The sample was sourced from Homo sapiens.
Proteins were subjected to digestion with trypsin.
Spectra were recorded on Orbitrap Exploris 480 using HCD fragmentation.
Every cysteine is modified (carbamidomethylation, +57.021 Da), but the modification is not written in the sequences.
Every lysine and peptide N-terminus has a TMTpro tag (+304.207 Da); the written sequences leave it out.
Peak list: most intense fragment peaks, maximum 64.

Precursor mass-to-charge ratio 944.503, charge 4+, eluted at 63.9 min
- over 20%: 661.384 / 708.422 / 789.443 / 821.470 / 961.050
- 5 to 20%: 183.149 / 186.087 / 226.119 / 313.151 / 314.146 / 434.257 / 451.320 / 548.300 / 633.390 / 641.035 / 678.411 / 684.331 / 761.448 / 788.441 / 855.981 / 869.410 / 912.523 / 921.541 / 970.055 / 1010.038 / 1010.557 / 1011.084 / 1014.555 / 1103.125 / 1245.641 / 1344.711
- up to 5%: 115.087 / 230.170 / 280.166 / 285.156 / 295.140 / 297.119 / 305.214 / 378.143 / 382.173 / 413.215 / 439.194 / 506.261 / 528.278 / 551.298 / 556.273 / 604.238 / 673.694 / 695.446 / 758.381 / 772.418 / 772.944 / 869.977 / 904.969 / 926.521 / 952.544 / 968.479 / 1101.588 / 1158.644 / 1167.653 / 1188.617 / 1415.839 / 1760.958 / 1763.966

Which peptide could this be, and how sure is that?
#1 ENLQPQSSGVQGQVPIS[Phospho]PEPLQRPEMLK	very strong, 99%

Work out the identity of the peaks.
mz,ion
186.087,int QG
226.119,int QP
285.156,int GVQ
295.140,int PQS-H2O
305.214,whole tag
313.151,int PQS
314.146,int QGQ
378.143,int PIS[Phospho]
413.215,int VQGQ
434.257,b1
451.320,y1
548.300,b2
556.273,int PQSSGV
604.238,int PIS[Phospho]PE
633.390,a3
661.384,b3
673.694,y14+++
695.446,y3
708.422,y9++
761.448,a4
772.418,b4-NH3
772.944,y10++
789.443,b4
821.470,y11++
855.981,y12-H3PO4++
904.969,y12++
912.523,y13-H3PO4++
921.541,y5
961.050,y14-H3PO4++
1010.038,y14++
1014.555,b6
1101.588,b7
1103.125,y17-H3PO4++
1188.617,b8
1245.641,b9
1344.711,b10
1415.839,y9

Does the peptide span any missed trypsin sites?
No, none.

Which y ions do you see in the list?
y1, y3, y5, y9, y10, y11, y12 and y14.